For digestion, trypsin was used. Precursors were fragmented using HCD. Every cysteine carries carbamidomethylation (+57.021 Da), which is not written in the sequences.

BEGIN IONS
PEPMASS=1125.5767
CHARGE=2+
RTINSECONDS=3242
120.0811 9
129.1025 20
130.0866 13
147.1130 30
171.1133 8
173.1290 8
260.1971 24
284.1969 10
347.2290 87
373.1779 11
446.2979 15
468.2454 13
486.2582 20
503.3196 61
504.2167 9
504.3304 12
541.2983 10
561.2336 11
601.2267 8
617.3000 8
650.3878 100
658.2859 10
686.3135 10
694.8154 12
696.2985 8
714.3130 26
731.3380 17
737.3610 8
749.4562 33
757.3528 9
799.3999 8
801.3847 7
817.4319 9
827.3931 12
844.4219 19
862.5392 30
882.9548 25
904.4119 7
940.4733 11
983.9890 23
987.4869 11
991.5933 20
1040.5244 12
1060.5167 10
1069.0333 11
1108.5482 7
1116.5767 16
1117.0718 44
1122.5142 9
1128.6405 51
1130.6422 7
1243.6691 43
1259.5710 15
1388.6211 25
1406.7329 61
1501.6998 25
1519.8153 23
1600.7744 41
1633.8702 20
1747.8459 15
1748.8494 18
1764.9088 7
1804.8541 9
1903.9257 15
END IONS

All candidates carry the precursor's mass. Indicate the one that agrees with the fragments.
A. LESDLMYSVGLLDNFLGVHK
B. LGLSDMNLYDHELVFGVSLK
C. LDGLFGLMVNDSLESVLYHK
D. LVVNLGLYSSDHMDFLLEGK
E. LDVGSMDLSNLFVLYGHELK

Option B. Totals of matched b and y ions: 2 for A, 36 for B, 2 for C, 2 for D and 3 for E.

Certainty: 99%
Peak annotations: 147.1130 -> y1 | 260.1971 -> y2 | 347.2290 -> y3 | 446.2979 -> y4 | 503.3196 -> y5 | 650.3878 -> y6 | 749.4562 -> y7 | 862.5392 -> y8 | 991.5933 -> y9 | 1128.6405 -> y10 | 1243.6691 -> y11 | 1406.7329 -> y12 | 1519.8153 -> y13 | 1633.8702 -> y14 | 817.4319 -> y14(2+) | 1764.9088 -> y15 | 882.9548 -> y15(2+) | 940.4733 -> y16(2+) | 983.9890 -> y17(2+) | 1040.5244 -> y18(2+) | 1069.0333 -> y19(2+) | 171.1133 -> b2 | 284.1969 -> b3 | 486.2582 -> b5 | 617.3000 -> b6 | 731.3380 -> b7 | 844.4219 -> b8 | 1122.5142 -> b10 | 1259.5710 -> b11 | 1388.6211 -> b12 | 694.8154 -> b12(2+) | 1501.6998 -> b13 | 1600.7744 -> b14 | 1747.8459 -> b15 | 1804.8541 -> b16 | 1903.9257 -> b17 | 129.1025 -> y1-H2O | 130.0866 -> y1-NH3 | 1060.5167 -> y19-NH3(2+) | 468.2454 -> b5-H2O | 714.3130 -> b7-NH3 | 827.3931 -> b8-NH3 | 1116.5767 -> prec-H2O(2+) | 1117.0718 -> prec-NH3(2+) | 120.0811 -> imm. F | 1748.8494 -> b15 13C